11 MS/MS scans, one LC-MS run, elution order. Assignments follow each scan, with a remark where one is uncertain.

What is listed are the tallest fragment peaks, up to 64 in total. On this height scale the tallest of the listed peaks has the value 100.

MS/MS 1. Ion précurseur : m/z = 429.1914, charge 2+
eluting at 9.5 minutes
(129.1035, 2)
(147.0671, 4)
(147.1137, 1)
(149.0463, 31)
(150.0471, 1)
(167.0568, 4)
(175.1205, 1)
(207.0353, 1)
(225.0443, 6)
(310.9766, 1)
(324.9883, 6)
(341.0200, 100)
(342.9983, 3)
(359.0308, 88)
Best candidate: no confident match

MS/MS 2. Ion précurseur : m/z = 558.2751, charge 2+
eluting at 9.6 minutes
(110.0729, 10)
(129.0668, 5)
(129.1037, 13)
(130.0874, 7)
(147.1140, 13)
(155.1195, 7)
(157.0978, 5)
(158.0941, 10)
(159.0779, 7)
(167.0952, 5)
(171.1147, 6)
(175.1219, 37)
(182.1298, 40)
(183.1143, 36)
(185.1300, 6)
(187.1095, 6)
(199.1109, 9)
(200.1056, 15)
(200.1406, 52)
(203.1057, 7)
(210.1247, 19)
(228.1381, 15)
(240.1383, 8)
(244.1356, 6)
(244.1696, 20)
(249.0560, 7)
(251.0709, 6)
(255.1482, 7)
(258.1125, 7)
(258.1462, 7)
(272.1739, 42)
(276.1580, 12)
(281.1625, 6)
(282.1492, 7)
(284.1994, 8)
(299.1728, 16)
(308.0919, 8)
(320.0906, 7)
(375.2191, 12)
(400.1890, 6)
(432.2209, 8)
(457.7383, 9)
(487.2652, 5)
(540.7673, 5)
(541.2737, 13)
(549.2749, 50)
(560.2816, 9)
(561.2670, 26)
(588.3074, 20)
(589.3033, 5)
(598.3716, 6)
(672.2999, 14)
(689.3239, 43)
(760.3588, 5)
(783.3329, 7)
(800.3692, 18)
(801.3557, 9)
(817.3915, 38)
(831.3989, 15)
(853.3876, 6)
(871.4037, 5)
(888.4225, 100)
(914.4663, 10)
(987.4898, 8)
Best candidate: QVAQQEAE[+57.0215]R
Conf.: fair, 70%
Lower-ranked matches: none
Interpreted peaks: 175.1219 = y1, 432.2209 = y3, 561.2670 = y4, 689.3239 = y5, 817.3915 = y6, 888.4225 = y7, 987.4898 = y8, 228.1381 = b2, 299.1728 = b3, 158.0941 = y1-NH3, 672.2999 = y5-NH3, 800.3692 = y6-NH3, 400.1890 = y6-H2O²⁺, 871.4037 = y7-NH3, 210.1247 = b2-H2O, 281.1625 = b3-H2O, 282.1492 = b3-NH3, 200.1406 = a2, 549.2749 = precursor-H2O²⁺, 171.1147 = internal VA, 200.1056 = internal AQ, 258.1125 = internal QE

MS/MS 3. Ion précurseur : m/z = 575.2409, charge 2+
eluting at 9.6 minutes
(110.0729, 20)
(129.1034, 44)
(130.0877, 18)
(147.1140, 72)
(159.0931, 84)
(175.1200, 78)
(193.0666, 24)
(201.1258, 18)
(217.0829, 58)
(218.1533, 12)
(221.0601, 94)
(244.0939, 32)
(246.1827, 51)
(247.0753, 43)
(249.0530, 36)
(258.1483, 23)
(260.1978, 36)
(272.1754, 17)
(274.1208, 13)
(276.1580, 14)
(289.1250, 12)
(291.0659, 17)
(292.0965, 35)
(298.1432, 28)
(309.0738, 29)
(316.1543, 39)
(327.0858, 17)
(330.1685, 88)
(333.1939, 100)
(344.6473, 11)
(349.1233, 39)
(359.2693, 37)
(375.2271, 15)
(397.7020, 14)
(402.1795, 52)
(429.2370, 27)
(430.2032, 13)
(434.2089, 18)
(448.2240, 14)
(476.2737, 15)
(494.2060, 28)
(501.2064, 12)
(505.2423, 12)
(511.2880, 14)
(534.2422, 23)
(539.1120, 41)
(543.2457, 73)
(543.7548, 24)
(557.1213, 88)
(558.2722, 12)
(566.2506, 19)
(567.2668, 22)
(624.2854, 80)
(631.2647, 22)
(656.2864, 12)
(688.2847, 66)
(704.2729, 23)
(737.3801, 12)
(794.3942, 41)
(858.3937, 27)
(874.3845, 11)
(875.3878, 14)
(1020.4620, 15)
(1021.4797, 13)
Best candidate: M[+31.9898]GAGLGHGM[+15.9949]DR
Conf.: good, 90%
Lower-ranked matches: none
Formula: C43H72N16O17S2
Interpreted peaks: 175.1200 = y1, 494.2060 = y4, 631.2647 = y5, 688.2847 = y6, 344.6473 = y6²⁺, 858.3937 = y8, 221.0601 = b2, 292.0965 = b3, 349.1233 = b4, 656.2864 = b7, 567.2668 = y5-CH4SO, 624.2854 = y6-CH4SO, 794.3942 = y8-CH4SO, 193.0666 = a2, 543.2457 = precursor-CH4SO²⁺, 110.0729 = imm. H

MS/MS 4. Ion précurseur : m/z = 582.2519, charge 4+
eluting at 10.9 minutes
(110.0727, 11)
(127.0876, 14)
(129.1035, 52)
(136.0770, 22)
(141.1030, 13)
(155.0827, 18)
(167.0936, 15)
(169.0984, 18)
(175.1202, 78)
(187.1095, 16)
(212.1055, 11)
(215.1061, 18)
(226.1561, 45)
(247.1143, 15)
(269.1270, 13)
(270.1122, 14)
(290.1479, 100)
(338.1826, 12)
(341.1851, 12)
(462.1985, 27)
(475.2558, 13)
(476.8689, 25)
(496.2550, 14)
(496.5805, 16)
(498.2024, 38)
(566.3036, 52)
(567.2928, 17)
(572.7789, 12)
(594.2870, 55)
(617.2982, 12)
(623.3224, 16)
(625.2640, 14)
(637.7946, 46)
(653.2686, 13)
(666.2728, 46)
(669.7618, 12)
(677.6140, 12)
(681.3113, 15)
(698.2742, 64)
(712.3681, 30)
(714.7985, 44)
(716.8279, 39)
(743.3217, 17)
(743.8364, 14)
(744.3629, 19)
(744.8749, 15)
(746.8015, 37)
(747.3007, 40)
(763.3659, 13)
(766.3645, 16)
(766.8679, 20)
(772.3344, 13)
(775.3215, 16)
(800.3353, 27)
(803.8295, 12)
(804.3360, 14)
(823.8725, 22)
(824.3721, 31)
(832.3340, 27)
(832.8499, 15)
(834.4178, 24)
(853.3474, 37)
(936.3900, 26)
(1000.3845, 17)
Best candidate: APKPDGPGGGPGGSH[+57.0215]M[+15.9949]GGNYGDDR
Conf.: fair, 70%
Lower-ranked matches: none
Interpreted peaks: 175.1202 = y1, 290.1479 = y2, 462.1985 = y4, 625.2640 = y5, 853.3474 = y8, 1000.3845 = y9, 669.7618 = y12²⁺, 698.2742 = y13²⁺, 746.8015 = y14²⁺, 498.2024 = y14³⁺, 775.3215 = y15²⁺, 803.8295 = y16²⁺, 832.3340 = y17²⁺, 169.0984 = b2, 566.3036 = b6, 834.4178 = b10, 936.3900 = y9-CH4SO, 666.2728 = y13-CH4SO²⁺, 714.7985 = y14-CH4SO²⁺, 800.3353 = y17-CH4SO²⁺, 141.1030 = a2, 212.1055 = internal GPG, 269.1270 = internal GPGG, 270.1122 = internal PDG, 341.1851 = internal KPD, 110.0727 = imm. H, 136.0770 = imm. Y, 747.3007 = y14²⁺ M+1, 804.3360 = y16²⁺ M+1

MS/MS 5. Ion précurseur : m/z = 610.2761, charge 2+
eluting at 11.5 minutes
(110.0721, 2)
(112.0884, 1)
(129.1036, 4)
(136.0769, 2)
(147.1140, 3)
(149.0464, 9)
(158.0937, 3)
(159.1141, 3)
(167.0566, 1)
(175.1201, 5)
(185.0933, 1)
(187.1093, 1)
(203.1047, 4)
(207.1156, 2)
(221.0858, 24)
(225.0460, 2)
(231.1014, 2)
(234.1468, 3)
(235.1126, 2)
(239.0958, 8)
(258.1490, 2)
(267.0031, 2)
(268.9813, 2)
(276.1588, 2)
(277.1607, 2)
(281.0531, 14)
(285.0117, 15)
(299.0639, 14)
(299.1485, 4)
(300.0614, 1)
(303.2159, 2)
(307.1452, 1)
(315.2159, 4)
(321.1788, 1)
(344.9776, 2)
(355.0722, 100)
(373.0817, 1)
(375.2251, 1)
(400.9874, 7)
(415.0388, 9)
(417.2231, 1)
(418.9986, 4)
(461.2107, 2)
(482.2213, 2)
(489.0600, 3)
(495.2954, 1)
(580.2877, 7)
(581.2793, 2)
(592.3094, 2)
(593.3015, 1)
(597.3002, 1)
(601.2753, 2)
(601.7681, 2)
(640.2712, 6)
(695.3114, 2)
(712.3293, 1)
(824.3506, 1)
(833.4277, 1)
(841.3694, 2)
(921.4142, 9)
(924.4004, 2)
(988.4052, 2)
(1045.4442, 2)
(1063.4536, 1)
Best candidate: [+27.9949]-NRPEDYQGGR
Conf.: fair, 75%
Lower-ranked matches: none
Interpreted peaks: 175.1201 = y1, 417.2231 = y4, 580.2877 = y5, 695.3114 = y6, 824.3506 = y7, 921.4142 = y8, 461.2107 = y8²⁺, 299.1485 = b2, 640.2712 = b5, 988.4052 = b8, 1045.4442 = b9, 158.0937 = y1-NH3, 601.2753 = precursor-H2O²⁺, 601.7681 = precursor-NH3²⁺, 112.0884 = imm. R-NH3, 136.0769 = imm. Y

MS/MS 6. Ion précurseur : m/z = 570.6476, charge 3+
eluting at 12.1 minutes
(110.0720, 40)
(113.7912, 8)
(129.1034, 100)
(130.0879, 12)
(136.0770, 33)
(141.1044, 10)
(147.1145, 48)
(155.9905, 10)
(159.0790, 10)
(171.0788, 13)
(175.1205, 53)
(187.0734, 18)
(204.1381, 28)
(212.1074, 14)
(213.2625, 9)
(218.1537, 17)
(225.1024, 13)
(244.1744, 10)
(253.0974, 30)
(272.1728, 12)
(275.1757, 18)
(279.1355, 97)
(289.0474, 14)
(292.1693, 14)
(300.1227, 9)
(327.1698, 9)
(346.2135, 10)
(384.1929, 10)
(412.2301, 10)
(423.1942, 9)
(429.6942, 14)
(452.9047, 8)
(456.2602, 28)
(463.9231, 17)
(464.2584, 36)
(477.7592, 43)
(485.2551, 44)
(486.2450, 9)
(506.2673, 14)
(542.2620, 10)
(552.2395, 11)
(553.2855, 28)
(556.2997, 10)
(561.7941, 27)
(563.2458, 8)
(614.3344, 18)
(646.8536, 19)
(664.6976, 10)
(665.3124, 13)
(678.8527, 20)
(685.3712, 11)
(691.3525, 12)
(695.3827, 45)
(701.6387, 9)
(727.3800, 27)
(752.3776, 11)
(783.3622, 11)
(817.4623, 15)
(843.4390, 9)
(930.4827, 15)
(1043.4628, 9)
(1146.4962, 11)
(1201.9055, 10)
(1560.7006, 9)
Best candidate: KKPPM[+15.9949]NSMR[+28.0313]GGLPPR
Conf.: speculative, 25%
Lower-ranked matches: KKPPMNSM[+15.9949]R[+28.0313]GGLPPR (speculative, 10%)
Same sequence; the site is what is uncertain.
Interpreted peaks (first sequence): 175.1205 = y1, 272.1728 = y2, 678.8527 = y12²⁺, 452.9047 = y12³⁺, 727.3800 = y13²⁺, 485.2551 = y13³⁺, 129.1034 = b2²⁺, 646.8536 = y12-CH4SO²⁺, 695.3827 = y13-CH4SO²⁺

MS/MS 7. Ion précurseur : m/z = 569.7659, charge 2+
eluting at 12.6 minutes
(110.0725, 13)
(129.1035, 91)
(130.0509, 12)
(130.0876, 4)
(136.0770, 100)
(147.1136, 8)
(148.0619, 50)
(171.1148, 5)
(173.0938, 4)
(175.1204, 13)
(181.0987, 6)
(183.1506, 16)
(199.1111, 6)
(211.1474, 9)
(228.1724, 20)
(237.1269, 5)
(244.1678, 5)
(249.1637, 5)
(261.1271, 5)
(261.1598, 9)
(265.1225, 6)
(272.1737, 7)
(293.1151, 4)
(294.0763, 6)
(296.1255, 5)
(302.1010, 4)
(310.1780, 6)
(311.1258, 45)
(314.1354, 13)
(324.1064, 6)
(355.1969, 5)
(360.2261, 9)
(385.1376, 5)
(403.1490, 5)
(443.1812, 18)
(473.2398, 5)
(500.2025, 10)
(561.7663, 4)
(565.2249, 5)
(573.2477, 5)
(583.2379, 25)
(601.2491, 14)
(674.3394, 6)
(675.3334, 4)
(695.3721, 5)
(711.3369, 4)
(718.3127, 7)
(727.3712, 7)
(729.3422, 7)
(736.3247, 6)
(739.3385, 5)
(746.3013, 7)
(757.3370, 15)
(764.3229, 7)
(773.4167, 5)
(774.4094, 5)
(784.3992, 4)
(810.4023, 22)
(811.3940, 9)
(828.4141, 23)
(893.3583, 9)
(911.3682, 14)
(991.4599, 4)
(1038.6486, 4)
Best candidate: VKPTDEGTYE
Conf.: fair, 70%
Lower-ranked matches: none
Interpreted peaks: 148.0619 = y1, 311.1258 = y2, 911.3682 = y8, 228.1724 = b2, 727.3712 = b7, 828.4141 = b8, 130.0509 = y1-H2O, 293.1151 = y2-H2O, 893.3583 = y8-H2O, 211.1474 = b2-NH3, 810.4023 = b8-H2O, 811.3940 = b8-NH3, 171.1148 = internal PT-CO, 181.0987 = internal PT-H2O, 199.1111 = internal PT, 237.1269 = internal TY-CO, 265.1225 = internal TY, 296.1255 = internal PTD-H2O, 302.1010 = internal DEG, 314.1354 = internal PTD, 403.1490 = internal TDEG, 443.1812 = internal PTDE, 500.2025 = internal PTDEG, 601.2491 = internal PTDEGT, 136.0770 = imm. Y

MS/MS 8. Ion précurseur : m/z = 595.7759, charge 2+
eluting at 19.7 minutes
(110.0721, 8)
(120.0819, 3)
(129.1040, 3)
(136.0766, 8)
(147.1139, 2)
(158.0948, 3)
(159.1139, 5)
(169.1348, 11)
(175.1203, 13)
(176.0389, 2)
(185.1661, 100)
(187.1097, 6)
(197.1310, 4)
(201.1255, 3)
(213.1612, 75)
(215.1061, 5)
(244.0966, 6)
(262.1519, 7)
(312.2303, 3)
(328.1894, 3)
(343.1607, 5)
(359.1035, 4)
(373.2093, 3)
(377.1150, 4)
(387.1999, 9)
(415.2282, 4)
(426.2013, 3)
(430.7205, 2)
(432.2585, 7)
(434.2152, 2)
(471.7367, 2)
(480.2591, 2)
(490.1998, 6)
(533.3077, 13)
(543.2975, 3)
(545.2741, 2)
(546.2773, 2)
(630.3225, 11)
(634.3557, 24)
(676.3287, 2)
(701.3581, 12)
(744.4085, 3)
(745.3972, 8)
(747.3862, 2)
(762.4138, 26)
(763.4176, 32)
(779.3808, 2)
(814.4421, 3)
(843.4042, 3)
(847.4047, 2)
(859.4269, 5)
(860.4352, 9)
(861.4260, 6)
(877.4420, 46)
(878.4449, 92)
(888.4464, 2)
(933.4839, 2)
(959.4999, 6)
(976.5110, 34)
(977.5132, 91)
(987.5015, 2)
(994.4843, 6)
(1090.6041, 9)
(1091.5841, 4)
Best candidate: [+27.9949]-M[+15.9949]SNLASGVPDR
Conf.: speculative, 35%
Lower-ranked matches: none
Interpreted peaks: 175.1203 = y1, 387.1999 = y3, 543.2975 = y5, 630.3225 = y6, 701.3581 = y7, 814.4421 = y8, 176.0389 = b1, 377.1150 = b3, 490.1998 = b4, 158.0948 = y1-NH3, 359.1035 = b3-H2O, 426.2013 = b4-CH4SO

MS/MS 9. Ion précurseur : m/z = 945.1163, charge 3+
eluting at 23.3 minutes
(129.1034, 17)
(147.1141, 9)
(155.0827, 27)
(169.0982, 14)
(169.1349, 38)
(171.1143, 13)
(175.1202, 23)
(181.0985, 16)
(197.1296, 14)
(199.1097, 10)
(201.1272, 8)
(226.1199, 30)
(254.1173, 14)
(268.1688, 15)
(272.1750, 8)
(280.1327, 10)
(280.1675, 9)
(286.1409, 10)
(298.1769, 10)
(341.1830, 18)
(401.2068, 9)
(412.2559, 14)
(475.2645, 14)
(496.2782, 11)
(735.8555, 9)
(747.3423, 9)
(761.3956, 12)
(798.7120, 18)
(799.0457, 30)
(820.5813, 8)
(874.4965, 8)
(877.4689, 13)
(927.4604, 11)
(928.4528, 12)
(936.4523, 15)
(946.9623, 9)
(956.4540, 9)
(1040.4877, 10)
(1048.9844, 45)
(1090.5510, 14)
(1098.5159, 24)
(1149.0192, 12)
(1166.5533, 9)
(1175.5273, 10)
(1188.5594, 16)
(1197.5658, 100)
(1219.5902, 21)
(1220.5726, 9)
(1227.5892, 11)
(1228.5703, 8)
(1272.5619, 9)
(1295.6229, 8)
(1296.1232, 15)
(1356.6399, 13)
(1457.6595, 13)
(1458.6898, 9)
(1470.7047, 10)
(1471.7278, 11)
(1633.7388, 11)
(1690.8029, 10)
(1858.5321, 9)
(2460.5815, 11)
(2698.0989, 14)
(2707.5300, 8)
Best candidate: ATAPVPTVGEGYGYGH[+57.0215]ESELSQASAAAR
Conf.: fair, 70%
Lower-ranked matches: none
Interpreted peaks: 175.1202 = y1, 475.2645 = y5, 761.3956 = y8, 874.4965 = y9, 1090.5510 = y11, 1219.5902 = y12, 1470.7047 = y14, 735.8555 = y14²⁺, 1633.7388 = y15, 1690.8029 = y16, 1048.9844 = y20²⁺, 1098.5159 = y21²⁺, 1149.0192 = y22²⁺, 1197.5658 = y23²⁺, 1295.6229 = y25²⁺, 341.1830 = b4, 1188.5594 = y23-H2O²⁺, 155.0827 = b2-H2O, 226.1199 = b3-H2O, 169.0982 = internal AP, 169.1349 = internal PV-CO, 171.1143 = internal PT-CO, 181.0985 = internal PT-H2O, 197.1296 = internal PV, 199.1097 = internal PT, 268.1688 = internal APV, 280.1675 = internal VPT-H2O, 286.1409 = internal VGE, 298.1769 = internal VPT, 1296.1232 = y25²⁺ M+1

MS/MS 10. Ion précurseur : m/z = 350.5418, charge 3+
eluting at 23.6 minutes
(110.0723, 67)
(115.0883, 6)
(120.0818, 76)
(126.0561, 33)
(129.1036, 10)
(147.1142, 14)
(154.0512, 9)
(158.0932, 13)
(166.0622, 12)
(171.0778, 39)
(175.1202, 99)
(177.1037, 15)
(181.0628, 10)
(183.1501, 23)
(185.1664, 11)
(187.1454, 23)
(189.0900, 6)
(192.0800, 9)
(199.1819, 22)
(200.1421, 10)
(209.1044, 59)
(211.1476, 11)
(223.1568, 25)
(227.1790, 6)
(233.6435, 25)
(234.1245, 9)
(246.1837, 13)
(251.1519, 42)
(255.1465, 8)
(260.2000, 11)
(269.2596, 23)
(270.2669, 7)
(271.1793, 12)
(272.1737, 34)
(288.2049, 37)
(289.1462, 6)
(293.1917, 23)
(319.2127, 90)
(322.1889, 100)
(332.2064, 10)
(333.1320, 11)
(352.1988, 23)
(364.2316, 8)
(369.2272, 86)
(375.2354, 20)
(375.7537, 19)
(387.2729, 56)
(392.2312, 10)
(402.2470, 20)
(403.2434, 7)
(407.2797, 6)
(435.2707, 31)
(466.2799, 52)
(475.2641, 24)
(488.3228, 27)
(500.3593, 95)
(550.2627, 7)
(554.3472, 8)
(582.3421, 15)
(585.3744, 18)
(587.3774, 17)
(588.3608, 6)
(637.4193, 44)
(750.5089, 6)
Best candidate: AHLLFPPPR picked at isotope +2
Conf.: firm, 99%
Lower-ranked matches: none
Formula: C51H78N14O10
Interpreted peaks: 175.1202 = y1, 272.1737 = y2, 369.2272 = y3, 466.2799 = y4, 233.6435 = y4²⁺, 209.1044 = b2, 322.1889 = b3, 435.2707 = b4, 582.3421 = b5, 158.0932 = y1-NH3, 255.1465 = y2-NH3, 352.1988 = y3-NH3, 407.2797 = a4, 554.3472 = a5, 199.1819 = internal LL-CO, 223.1568 = internal HL-CO, 227.1790 = internal LL, 251.1519 = internal HL, 110.0723 = imm. H, 120.0818 = imm. F

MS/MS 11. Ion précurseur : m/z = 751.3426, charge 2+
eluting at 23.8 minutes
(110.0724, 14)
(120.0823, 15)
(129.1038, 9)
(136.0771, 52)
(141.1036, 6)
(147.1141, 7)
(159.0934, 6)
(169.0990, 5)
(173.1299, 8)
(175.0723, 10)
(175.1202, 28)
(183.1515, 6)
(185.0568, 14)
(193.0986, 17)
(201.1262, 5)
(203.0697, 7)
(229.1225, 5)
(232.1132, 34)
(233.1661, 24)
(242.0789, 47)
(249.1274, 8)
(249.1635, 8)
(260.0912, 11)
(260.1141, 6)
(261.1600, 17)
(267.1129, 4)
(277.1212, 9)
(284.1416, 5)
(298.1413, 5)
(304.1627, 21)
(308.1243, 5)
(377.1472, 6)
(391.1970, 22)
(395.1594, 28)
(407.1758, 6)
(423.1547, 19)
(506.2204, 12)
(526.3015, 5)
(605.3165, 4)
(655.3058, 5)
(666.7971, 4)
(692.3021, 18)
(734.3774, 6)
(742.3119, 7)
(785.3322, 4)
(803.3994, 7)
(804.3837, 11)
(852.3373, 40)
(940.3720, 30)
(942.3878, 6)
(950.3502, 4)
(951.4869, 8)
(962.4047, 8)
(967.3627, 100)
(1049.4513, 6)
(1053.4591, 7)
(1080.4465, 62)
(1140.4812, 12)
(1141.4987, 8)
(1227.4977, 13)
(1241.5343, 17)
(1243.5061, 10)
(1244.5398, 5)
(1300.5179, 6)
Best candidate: IFTSIGED[+57.0215]YDER
Conf.: speculative, 25%
Lower-ranked matches: IFTSIGEDYD[+57.0215]ER (speculative, 25%); IFTSIGE[+57.0215]DYDER (speculative, 20%)
Same sequence; the site is what is uncertain.
Interpreted peaks (first sequence): 175.1202 = y1, 304.1627 = y2, 940.3720 = y7, 1053.4591 = y8, 1140.4812 = y9, 1241.5343 = y10, 261.1600 = b2, 233.1661 = a2, 120.0823 = imm. F, 136.0771 = imm. Y

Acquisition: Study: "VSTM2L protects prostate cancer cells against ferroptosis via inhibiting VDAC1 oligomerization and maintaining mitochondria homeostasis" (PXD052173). In terms of species, the sample is from Homo sapiens. Experimental condition: strain: LNCaP; material: cells; health: prostate cancer; genotype: overexpression of 3xFlag-VSTM2L; treatment: anti-Flag pull-down of VSTM2L; extract: anti-Flag immunoprecipitate, gel bands. Digestion: trypsin. The peptide ions were fragmented by HCD; the mass spectrometer was Q Exactive HF.